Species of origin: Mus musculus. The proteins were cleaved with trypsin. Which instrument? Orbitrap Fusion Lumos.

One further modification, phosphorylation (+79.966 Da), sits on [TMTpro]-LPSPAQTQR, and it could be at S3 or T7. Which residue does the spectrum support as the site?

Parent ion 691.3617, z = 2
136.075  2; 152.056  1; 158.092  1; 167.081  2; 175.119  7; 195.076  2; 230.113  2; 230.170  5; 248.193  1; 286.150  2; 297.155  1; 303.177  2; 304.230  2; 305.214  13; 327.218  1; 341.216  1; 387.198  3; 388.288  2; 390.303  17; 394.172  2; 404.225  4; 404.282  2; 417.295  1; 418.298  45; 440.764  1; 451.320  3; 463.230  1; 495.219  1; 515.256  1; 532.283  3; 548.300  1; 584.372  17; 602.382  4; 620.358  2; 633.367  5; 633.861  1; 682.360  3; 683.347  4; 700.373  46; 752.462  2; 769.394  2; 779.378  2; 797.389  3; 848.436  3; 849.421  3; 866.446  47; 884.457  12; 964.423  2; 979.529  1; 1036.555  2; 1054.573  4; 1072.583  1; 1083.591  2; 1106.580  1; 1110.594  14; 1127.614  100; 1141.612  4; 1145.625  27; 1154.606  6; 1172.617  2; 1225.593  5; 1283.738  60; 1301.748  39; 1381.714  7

A modification at S3 accounts for y3 at 404.225, y4 at 532.283 and y6 at 700.373, whereas one at T7 does not. Modified at S3: [TMTpro]-LPS[Phospho]PAQTQR.

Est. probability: 99%
Fragment matches: [(158.092, "y1-NH3"), (175.119, "y1"), (286.150, "y2-NH3"), (297.155, "int(PAQ)"), (303.177, "y2"), (305.214, "cleaved tag"), (387.198, "y3-NH3"), (390.303, "a1"), (404.225, "y3"), (418.298, "b1"), (515.256, "y4-NH3"), (532.283, "y4"), (584.372, "b3-H3PO4"), (683.347, "y6-NH3"), (700.373, "y6"), (752.462, "b5-H3PO4"), (769.394, "y7-H3PO4"), (866.446, "y8-H3PO4"), (964.423, "y8"), (1381.714, "precursor")]